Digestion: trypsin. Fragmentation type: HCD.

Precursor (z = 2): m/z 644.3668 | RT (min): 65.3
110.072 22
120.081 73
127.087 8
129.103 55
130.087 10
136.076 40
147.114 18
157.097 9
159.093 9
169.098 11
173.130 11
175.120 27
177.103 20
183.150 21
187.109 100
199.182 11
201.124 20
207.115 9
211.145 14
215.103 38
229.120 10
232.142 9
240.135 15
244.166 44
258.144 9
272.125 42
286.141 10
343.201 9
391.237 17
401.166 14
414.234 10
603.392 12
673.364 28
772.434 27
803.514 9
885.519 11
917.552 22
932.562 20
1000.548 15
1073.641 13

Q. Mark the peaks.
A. 147.114 y1 | 244.166 y2 | 391.237 y3 | 603.392 y5 | 803.514 y7 | 917.552 y8 | 1073.641 y10 | 215.103 b2 | 272.125 b3 | 129.103 y1-H2O | 130.087 y1-NH3 | 187.109 a2 | 157.097 int VG | 173.130 int SI-CO | 201.124 int SI | 414.234 int VNSI | 120.081 immonium F

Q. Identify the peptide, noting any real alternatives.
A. DVGVNSIVLFPK 99%

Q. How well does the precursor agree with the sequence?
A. Theoretical m/z 644.3690; mass error -3.4 ppm.

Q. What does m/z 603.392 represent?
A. m/z: 603.392 | Ion: y5 | Description: the last 5 residues (VLFPK), charge 1+

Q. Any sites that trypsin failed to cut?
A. No.